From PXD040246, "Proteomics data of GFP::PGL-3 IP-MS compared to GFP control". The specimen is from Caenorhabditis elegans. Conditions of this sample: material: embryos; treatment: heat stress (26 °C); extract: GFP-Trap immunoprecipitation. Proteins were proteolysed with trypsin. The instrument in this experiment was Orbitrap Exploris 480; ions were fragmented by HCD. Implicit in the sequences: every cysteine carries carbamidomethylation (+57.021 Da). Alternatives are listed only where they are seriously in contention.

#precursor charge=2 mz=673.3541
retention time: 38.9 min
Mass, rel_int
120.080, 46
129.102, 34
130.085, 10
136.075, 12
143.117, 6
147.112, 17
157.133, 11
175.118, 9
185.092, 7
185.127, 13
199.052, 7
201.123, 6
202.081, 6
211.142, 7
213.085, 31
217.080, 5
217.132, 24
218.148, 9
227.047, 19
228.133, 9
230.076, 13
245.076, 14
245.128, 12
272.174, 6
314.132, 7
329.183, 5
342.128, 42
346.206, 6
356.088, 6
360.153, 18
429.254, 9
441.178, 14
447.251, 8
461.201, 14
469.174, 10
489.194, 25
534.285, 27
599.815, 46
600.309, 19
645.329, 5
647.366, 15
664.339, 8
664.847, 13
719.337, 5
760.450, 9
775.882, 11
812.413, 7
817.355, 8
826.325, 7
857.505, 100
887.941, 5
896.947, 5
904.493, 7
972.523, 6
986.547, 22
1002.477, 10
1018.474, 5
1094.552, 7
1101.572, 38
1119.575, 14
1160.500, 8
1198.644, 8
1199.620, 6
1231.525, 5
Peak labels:
  120.080 imm. F
  129.102 y1-H2O
  130.085 y1-NH3
  147.112 y1
  185.092 int(PD-CO)
  201.123 y2-NH3
  211.142 int(PL)
  213.085 int(PD)
  217.080 int(DE-CO)
  217.132 a2
  218.148 y2
  245.076 int(DE)
  245.128 b2
  329.183 y3-NH3
  342.128 int(PDE)
  346.206 y3
  360.153 b3
  429.254 y8++
  447.251 y4
  461.201 a4
  489.194 b4
  534.285 y5
  599.815 y11++
  647.366 y6
  664.339 parent-H2O++
  760.450 y7
  812.413 b7
  857.505 y8
  986.547 y9
  1101.572 y10
Proposed peptide: FPDEPLISTQAK - almost certain
PTMs: none | Elemental formula: C61H96N14O20 | Calculated mass: 1344.6925 Da | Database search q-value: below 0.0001 | Protein: Rho-associated protein kinase let-502 (let-502, P92199) | Location: 291-302